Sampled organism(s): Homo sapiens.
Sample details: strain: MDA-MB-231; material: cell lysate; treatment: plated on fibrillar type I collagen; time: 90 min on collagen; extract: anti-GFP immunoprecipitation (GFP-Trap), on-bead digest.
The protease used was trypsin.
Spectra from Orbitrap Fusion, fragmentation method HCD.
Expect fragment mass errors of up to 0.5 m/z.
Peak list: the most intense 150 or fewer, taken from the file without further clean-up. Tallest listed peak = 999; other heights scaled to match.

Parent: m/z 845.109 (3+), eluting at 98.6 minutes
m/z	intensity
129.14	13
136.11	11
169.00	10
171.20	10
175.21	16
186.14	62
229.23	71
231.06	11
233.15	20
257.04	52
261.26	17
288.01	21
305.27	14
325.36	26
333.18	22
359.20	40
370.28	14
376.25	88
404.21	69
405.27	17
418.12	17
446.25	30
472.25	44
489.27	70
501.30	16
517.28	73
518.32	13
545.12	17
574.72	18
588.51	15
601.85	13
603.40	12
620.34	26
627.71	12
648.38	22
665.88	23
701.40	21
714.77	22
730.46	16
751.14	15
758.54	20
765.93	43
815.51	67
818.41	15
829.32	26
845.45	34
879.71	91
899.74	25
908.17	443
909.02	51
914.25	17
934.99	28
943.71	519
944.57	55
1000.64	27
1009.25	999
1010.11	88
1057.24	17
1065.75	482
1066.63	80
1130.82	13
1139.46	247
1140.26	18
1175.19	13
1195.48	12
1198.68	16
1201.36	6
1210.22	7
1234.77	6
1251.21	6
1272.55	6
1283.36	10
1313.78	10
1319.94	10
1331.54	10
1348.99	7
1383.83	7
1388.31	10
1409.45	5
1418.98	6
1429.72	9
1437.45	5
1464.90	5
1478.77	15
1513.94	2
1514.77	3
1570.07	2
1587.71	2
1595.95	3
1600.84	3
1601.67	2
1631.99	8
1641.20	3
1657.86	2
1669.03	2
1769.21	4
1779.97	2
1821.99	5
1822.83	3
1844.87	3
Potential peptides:
- AGGAFLMAGQVAEQLRGFNAQLQR - 99%
Modified residues: none | Molecular formula: C110H177N35O32S | Monoisotopic mass: 2532.3020 Da | Matched intensity: 74% | Bond coverage: 11 of 23 | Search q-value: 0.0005 | Protein match: Laminin subunit beta-3 (LAMB3, Q13751) | Organism: Homo sapiens | Order not fixed by the main ion series: A1-G3, A12-E13, Q14-G17, F18-R24
Ions assigned:
y18²⁺	1009.25
y17²⁺	943.71
y19²⁺	1065.75
y16²⁺	908.17
y20²⁺	1139.46
y15²⁺	879.71
a5	376.25
b6	517.28
a4	229.23
a6	489.27
b5	404.21
y14²⁺	815.51
b3	186.14
b4	257.04
y13²⁺	765.93
a7	620.34
b17²⁺	829.32
y11²⁺	665.88
b7	648.38
b8-H2O	701.40
b5+i	405.27
b6+i	518.32